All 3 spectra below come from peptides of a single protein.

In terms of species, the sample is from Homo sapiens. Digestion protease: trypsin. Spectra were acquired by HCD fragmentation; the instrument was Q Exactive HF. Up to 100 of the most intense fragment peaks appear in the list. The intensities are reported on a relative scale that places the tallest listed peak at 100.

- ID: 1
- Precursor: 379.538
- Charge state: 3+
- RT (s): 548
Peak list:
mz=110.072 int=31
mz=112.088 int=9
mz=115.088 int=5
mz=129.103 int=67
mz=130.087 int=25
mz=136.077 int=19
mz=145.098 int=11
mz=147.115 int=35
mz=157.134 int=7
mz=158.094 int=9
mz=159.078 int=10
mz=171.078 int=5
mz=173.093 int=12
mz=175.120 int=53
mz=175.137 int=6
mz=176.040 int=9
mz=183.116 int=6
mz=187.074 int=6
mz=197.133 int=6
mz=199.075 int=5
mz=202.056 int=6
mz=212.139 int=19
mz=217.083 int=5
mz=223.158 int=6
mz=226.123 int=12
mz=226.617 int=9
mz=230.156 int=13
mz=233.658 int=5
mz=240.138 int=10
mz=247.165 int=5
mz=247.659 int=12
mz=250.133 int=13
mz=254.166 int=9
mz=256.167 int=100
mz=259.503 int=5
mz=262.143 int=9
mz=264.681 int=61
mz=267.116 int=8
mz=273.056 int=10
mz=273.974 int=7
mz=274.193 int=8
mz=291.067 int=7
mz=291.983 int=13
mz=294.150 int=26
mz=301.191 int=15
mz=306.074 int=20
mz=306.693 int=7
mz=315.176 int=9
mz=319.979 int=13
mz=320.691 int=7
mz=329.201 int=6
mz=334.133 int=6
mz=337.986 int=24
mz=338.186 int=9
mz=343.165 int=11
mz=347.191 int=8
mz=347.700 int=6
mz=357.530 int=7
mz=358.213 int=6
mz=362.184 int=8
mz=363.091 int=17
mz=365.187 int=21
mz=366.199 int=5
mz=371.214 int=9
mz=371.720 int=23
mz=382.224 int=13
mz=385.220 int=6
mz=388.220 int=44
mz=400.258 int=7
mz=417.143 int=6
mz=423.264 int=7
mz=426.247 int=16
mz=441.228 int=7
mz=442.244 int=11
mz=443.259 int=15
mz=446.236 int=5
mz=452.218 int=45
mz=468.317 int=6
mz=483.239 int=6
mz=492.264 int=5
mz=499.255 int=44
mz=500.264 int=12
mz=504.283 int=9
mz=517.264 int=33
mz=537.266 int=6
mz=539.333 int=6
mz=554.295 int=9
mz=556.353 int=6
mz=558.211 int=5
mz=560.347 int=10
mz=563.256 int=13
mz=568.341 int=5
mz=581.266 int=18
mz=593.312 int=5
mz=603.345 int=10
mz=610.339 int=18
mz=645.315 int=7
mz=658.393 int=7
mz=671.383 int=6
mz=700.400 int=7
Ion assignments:
* 147.115 = y1
* 294.150 = y2
* 365.187 = y3
* 452.218 = y4
* 226.617 = y4²⁺
* 581.266 = y5
* 129.103 = b2²⁺
* 443.259 = b4
* 556.353 = b5
* 130.087 = y1-NH3
* 301.191 = y3-CH4SO
* 388.220 = y4-CH4SO
* 517.264 = y5-CH4SO
* 563.256 = y5-H2O
* 539.333 = b5-NH3
Interpretation: KKDALESAM[+15.9949]K (99%)

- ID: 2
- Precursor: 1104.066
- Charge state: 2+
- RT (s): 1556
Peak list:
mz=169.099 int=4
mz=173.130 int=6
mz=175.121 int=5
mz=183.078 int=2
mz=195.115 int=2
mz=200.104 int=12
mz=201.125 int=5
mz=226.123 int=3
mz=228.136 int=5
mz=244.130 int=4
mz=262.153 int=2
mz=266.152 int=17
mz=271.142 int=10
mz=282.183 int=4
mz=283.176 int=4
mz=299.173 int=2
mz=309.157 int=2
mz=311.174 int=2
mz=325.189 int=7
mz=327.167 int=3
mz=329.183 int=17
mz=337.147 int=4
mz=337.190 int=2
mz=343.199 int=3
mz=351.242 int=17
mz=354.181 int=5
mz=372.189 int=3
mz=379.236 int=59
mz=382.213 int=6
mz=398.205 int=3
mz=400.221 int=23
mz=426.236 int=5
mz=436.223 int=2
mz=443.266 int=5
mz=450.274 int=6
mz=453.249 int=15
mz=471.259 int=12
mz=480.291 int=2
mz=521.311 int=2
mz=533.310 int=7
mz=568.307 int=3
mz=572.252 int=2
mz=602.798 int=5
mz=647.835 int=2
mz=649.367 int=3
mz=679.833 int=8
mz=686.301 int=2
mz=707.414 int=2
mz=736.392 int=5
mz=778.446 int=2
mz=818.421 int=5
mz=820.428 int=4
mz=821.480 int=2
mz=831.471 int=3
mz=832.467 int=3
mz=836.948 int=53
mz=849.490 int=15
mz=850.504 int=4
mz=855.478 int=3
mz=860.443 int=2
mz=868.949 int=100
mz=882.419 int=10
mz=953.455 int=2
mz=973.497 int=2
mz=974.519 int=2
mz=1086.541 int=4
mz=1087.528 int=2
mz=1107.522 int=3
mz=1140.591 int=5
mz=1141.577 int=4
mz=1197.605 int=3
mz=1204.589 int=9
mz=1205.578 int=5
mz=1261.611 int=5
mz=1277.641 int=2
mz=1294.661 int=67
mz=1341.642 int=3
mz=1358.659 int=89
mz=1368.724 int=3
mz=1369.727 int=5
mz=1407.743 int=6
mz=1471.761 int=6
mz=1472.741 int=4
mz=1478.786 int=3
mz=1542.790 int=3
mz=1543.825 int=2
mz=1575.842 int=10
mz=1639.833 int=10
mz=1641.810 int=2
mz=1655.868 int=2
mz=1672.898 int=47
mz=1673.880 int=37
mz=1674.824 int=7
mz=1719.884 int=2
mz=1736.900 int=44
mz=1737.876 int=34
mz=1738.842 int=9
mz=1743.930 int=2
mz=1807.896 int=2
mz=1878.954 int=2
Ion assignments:
* 175.121 = y1
* 262.153 = y2
* 572.252 = y4
* 686.301 = y5
* 882.419 = y7
* 953.455 = y8
* 1107.522 = y10
* 1204.589 = y11
* 602.798 = y11²⁺
* 1261.611 = y12
* 1358.659 = y13
* 679.833 = y13²⁺
* 1471.761 = y14
* 1542.790 = y15
* 1639.833 = y16
* 820.428 = y16²⁺
* 1736.900 = y17
* 868.949 = y17²⁺
* 1807.896 = y18
* 1878.954 = y19
* 201.125 = b2
* 329.183 = b3
* 400.221 = b4
* 471.259 = b5
* 568.307 = b6
* 736.392 = b8
* 849.490 = b9
* 818.421 = y7-CH4SO
* 1140.591 = y11-CH4SO
* 1197.605 = y12-CH4SO
* 1294.661 = y13-CH4SO
* 1341.642 = y13-NH3
* 647.835 = y13-CH4SO²⁺
* 1407.743 = y14-CH4SO
* 1478.786 = y15-CH4SO
* 1575.842 = y16-CH4SO
* 1672.898 = y17-CH4SO
* 1719.884 = y17-NH3
* 836.948 = y17-CH4SO²⁺
* 860.443 = y17-NH3²⁺
* 1743.930 = y18-CH4SO
* 311.174 = b3-H2O
* 382.213 = b4-H2O
* 453.249 = b5-H2O
* 831.471 = b9-H2O
* 832.467 = b9-NH3
* 173.130 = a2
* 443.266 = a5
* 169.099 = internal-AP
* 195.115 = internal-PP
* 200.104 = internal-QA
* 228.136 = internal-VQ
* 266.152 = internal-APP
* 271.142 = internal-QAA
* 282.183 = internal-PAL
* 299.173 = internal-VQA
* 309.157 = internal-GPPG
* 325.189 = internal-GAPV
* 337.190 = internal-AAPP
* 379.236 = internal-PPAL
* 533.310 = internal-PPALPG
Interpretation: TVQAAPPALPGPPGAPVNM[+15.9949]YSR (99%)

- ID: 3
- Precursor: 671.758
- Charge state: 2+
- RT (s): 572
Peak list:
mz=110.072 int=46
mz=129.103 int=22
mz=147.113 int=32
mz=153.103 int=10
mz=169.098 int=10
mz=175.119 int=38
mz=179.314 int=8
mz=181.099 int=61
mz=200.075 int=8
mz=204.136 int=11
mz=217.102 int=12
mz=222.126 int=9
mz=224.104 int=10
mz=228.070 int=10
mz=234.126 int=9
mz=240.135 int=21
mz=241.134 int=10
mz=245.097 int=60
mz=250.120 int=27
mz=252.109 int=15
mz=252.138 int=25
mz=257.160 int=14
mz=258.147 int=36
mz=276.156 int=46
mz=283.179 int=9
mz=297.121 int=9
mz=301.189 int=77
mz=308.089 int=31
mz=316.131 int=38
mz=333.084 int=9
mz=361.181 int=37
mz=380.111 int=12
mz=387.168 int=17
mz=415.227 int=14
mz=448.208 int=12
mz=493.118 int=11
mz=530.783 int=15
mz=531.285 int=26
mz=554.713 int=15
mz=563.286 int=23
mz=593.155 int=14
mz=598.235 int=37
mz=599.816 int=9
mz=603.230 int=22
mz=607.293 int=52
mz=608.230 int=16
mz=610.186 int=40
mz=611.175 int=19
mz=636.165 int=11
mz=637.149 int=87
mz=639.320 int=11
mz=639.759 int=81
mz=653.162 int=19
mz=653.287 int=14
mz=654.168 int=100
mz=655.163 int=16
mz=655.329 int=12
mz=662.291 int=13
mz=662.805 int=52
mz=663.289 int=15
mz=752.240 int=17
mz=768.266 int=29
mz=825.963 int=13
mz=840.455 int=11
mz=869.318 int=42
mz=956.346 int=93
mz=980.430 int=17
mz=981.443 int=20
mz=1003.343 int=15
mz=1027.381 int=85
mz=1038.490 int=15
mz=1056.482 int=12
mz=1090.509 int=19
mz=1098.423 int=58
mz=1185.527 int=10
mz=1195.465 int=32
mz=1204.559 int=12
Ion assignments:
* 147.113 = y1
* 276.156 = y2
* 448.208 = y4
* 608.230 = y5
* 768.266 = y6
* 869.318 = y7
* 956.346 = y8
* 1027.381 = y9
* 1098.423 = y10
* 1195.465 = y11
* 598.235 = y11²⁺
* 245.097 = b2
* 316.131 = b3
* 387.168 = b4
* 129.103 = y1-H2O
* 258.147 = y2-H2O
* 181.099 = b2-CH4SO
* 217.102 = a2
* 639.759 = precursor-CH4SO²⁺
* 240.135 = internal-PAA
* 333.084 = internal-C[+57.0215]GD
* 493.118 = internal-C[+57.0215]C[+57.0215]GD
Interpretation: M[+15.9949]PAASTC[+57.0215]C[+57.0215]GDEK (99%)

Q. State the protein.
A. Protein transport protein Sec16A (SEC16A, O15027).